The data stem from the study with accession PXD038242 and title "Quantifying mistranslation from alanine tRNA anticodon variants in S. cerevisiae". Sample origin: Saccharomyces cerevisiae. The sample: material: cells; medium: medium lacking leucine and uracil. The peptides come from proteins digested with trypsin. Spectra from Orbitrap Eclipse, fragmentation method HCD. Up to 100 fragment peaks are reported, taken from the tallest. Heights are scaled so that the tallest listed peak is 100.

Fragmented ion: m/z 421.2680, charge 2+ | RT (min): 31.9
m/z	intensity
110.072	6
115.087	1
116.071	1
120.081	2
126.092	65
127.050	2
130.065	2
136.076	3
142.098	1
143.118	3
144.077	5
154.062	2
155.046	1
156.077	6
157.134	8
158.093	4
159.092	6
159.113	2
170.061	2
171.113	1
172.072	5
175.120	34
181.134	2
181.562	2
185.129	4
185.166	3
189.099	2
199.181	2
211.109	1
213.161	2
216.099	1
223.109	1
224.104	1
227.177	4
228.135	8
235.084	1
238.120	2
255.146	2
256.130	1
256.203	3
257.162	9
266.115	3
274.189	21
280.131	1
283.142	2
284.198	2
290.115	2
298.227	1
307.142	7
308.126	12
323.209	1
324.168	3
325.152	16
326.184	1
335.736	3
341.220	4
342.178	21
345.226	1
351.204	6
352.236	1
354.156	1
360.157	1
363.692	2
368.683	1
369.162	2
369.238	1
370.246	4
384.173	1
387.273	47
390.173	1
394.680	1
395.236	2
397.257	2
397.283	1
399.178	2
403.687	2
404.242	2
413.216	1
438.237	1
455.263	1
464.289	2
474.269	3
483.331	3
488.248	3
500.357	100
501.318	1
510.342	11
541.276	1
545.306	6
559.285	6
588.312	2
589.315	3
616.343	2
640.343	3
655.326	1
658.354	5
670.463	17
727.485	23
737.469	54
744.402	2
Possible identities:
- NGK(ac)LLVR (prob. 0.99)
Calculated mass: 840.5181 Da; Precursor error: +3.9 ppm; Share of listed intensity explained: 64%; Bonds covered: 6 of 6; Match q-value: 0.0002; Protein match: ATP-dependent 6-phosphofructokinase subunit alpha (PFK1, P16861); Residues: 819-825; Organism: Saccharomyces cerevisiae; Neutral mass: 840.521 Da
Ion assignments: 500.357 -> y4+; 126.092 -> imm K(ac)-NH3; 387.273 -> y3+; 175.120 -> y1+; 727.485 -> y6+; 342.178 -> b3+; 274.189 -> y2+; 670.463 -> y5+; 325.152 -> b3-NH3+; 257.162 -> y2-NH3+; 228.135 -> b4++; 172.072 -> b2+; 144.077 -> a2+; 158.093 -> y1-NH3+; 227.177 -> internal LL; 341.220 -> internal GK(ac)L; 370.246 -> y3-NH3+; 256.203 -> internal K(ac)L-CO; 483.331 -> y4-NH3+; 324.168 -> b3-H2O+; 143.118 -> imm K(ac); 185.166 -> internal LV-CO; 335.736 -> y5++; 284.198 -> internal K(ac)L; 199.181 -> internal LL-CO; 213.161 -> internal LV; 154.062 -> b2-H2O+; 438.237 -> b4-NH3+; 397.283 -> internal K(ac)LL; 455.263 -> b4+; 155.046 -> b2-NH3+